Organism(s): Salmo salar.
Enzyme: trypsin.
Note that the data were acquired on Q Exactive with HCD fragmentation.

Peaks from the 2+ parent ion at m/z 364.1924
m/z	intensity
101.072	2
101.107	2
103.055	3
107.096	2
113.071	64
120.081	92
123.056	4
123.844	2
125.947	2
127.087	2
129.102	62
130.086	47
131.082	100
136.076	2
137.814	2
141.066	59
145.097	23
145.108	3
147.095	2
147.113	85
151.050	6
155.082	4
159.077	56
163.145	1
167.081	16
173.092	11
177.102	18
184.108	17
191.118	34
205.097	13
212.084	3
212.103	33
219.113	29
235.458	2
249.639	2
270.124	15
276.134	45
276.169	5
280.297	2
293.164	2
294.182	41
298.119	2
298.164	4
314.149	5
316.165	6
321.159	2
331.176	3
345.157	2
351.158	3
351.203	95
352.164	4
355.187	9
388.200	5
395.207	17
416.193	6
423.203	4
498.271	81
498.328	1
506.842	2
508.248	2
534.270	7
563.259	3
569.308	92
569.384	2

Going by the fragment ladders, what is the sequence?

A precursor at m/z 364.1924 with charge 2+ means a neutral mass of 726.370 Da.

With water plus a proton (19.018) as the starting point, the y ladder from the C-terminus reads:
y1 147.113: +128.095 = K
y2 294.182: +147.069 = F
y3 351.203: +57.021 = G
y4 498.271: +147.068 = F
y5 569.308: +71.037 = A
Gap from the last y ion to MH+: 158.07 = maybe A + S, or G + T; order not shown

So far the sequence reads [158.07]AFGFK, with masses in place of the unread parts.

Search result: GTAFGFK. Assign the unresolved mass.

158.07: GT, 158.069 by calculation
Calculated mass 726.370 Da; observed 726.370 Da.

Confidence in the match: firm
Interpreted peaks: 101.11 imm. K, 120.08 imm. F, 129.10 y1-18, 130.09 y1-17, 131.08 a2, 141.07 b2-18, 145.10 internal-TA-28, 147.11 y1, 155.08 internal-TA-18, 159.08 b2, 173.09 internal-TA, 177.10 internal-FG-28, 191.12 internal-AF-28, 205.10 internal-FG, 212.10 b3-18, 219.11 internal-AF, 249.64 y4^2+, 276.13 internal-AFG, 276.17 y2-18, 294.18 y2, 351.20 y3, 352.16 internal-FGF, 355.19 precursor-18^2+, 416.19 b5-18, 423.20 internal-AFGF, 498.27 y4, 563.26 b6-18, 569.31 y5